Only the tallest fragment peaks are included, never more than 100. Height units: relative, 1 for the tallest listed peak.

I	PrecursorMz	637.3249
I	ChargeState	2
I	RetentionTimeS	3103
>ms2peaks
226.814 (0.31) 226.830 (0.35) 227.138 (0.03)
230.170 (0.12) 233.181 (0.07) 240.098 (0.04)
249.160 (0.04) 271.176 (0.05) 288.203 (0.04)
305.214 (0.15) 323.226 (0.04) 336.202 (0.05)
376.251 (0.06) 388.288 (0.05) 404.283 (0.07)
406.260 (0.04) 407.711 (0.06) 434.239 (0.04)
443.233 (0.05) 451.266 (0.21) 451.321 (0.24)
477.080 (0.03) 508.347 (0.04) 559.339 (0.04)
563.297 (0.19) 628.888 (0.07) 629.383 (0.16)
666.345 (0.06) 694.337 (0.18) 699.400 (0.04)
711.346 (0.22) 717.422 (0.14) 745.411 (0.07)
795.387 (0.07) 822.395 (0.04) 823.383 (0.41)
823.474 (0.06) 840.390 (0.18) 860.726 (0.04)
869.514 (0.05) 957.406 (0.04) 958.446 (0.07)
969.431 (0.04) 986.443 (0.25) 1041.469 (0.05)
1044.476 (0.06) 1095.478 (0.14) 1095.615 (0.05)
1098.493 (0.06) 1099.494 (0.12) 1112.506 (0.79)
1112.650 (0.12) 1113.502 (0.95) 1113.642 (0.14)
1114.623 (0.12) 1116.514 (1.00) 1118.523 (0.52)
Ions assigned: 823.383 (b4) | 986.443 (b5) | 711.346 (y5) | 451.266 (y3) | 563.297 (b2) | 840.390 (y6) | 694.337 (b3) | 305.214 (whole tag) | 958.446 (a5) | 795.387 (a4) | 666.345 (a3) | 271.176 (y2-NH3) | 434.239 (y3-NH3) | 406.260 (a1) | 288.203 (y2)
Potential peptides:
#1 [TMTpro]-EEMEYIR: 98%
Mods: a TMTpro tag on the N-terminus; Formula: C49[13C]7H89N11[15N]2O18S; Calculated mass: 1272.6345 Da; Explained intensity: 25%; Bond coverage: 5 of 6; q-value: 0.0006; Neutral mass: 1272.635 Da; Order not fixed by the main ion series: I6-R7

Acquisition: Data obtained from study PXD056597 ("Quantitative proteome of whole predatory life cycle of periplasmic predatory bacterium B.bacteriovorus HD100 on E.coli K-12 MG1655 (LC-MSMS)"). The sample was sourced from Bdellovibrio bacteriovorus HD100. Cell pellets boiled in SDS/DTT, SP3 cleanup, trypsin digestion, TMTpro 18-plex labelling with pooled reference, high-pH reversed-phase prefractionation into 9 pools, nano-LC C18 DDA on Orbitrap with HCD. Recorded for this sample: strain: HD100 and K-12 MG1655; material: cell pellet; genotype: wild type; medium: Ca/HEPES buffer. The sample was digested using trypsin. The mass spectrometer used for acquisition was Orbitrap Fusion Lumos.